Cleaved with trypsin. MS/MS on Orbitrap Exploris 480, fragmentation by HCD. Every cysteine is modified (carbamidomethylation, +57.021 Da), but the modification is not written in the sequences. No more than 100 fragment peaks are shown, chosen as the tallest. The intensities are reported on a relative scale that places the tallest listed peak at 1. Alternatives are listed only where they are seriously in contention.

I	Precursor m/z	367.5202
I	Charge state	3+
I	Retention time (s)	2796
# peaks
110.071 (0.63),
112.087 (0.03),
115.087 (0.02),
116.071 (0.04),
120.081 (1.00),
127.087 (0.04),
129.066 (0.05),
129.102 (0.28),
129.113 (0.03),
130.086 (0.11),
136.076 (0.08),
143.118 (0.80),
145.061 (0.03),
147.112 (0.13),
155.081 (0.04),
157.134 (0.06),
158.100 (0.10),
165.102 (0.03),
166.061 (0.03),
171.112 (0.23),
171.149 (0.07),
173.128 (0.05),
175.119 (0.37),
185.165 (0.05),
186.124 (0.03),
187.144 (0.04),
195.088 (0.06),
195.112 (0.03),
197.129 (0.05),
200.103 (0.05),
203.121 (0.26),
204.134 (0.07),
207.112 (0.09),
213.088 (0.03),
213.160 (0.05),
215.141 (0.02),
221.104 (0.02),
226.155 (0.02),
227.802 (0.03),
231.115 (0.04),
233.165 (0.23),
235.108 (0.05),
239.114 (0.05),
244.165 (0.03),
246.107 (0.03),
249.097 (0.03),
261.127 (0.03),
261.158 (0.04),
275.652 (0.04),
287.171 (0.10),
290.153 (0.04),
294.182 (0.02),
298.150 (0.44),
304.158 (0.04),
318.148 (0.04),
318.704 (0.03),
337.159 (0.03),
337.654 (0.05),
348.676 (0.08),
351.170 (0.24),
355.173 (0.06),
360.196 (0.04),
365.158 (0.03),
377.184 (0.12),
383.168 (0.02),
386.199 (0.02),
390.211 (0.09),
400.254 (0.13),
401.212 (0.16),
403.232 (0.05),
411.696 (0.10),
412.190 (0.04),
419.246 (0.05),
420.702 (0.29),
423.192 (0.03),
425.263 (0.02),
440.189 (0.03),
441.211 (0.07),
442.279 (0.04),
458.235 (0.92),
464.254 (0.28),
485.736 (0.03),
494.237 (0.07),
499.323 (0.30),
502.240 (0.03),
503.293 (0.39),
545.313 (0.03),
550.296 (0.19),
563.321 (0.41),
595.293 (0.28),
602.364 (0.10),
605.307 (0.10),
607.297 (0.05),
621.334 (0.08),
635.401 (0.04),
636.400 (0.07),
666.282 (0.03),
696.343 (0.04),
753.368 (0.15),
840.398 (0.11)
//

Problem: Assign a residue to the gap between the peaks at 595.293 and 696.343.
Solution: The interval measures 101.050 and matches threonine (T), residue mass 101.048.

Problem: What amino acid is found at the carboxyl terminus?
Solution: Arginine, i.e. R.

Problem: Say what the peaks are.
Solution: 175.119 (y1 +R), 304.158 (y2 +E), 401.212 (y3 +P), 458.235 (y4 +G), 595.293 (y5 +H), 298.150 (y5++), 696.343 (y6 +T), 348.676 (y6++), 753.368 (y7 +G), 377.184 (y7++), 840.398 (y8 +S), 420.702 (y8++), 494.237 (y9++ +F), 261.158 (b2 +LF), 441.211 (y4-NH3), 221.104 (y4-NH3++), 411.696 (y8-H2O++), 412.190 (y8-NH3++), 233.165 (a2), 127.087 (internal-GP-CO), 145.061 (internal-SG), 155.081 (internal-GP), 195.088 (internal-HG), 207.112 (internal-FS-CO), 235.108 (internal-FS), 239.114 (internal-TH), 246.107 (internal-SGT), 383.168 (internal-SGTH), 110.071 (imm. H), 112.087 (imm. R-NH3), 120.081 (imm. F), 129.113 (imm. R)

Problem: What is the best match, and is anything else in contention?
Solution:
#1 LFSGTHGPER | almost certain

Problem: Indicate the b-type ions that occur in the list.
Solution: b2.

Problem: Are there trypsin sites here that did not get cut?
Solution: No.

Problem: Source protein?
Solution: Mediator of DNA damage checkpoint protein 1 (Mdc1, Q5PSV9), residues 36 to 45.

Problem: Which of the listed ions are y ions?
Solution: y1, y2, y3, y4, y5, y6, y7, y8 and y9.